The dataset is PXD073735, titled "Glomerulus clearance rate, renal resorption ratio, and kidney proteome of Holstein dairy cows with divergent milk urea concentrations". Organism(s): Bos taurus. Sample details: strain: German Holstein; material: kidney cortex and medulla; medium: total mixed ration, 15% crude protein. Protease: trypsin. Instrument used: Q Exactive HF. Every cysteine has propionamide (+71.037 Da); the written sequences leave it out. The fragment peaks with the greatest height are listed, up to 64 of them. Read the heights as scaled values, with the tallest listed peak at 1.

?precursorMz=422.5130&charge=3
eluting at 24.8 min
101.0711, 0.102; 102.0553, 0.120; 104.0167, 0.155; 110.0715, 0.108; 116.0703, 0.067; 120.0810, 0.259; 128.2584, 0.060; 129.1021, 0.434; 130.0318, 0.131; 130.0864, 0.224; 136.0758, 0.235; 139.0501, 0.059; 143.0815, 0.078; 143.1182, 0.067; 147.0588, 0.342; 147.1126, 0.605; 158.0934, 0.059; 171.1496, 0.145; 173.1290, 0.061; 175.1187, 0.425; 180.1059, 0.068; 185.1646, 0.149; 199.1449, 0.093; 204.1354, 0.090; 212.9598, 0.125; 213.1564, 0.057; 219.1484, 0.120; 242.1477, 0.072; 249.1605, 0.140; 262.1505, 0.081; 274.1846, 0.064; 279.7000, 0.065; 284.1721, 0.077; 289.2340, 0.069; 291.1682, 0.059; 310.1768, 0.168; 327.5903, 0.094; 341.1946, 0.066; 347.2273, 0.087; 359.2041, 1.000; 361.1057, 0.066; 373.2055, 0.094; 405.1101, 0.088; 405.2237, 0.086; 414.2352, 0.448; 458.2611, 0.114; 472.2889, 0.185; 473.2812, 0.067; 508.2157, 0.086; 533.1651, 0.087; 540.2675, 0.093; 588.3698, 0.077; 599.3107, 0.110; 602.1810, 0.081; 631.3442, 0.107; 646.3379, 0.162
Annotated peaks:
359.2041: y3
175.1187: y1
147.0588: a1
472.2889: y4
646.3379: y5
101.0711: immonium Q
405.1101: b3
533.1651: b4
602.1810: b5-18
262.1505: y2
180.1059: y3^2+
341.1946: y3-18
158.0934: y1-17
Ranking: {"CDDQSCIPSR": "high, 99%"}
Chemical formula: C48H80N16O20S2
Intensity explained: 33%
Backbone bonds with an ion: 7 of 9
Precursor neutral mass: 1264.517 Da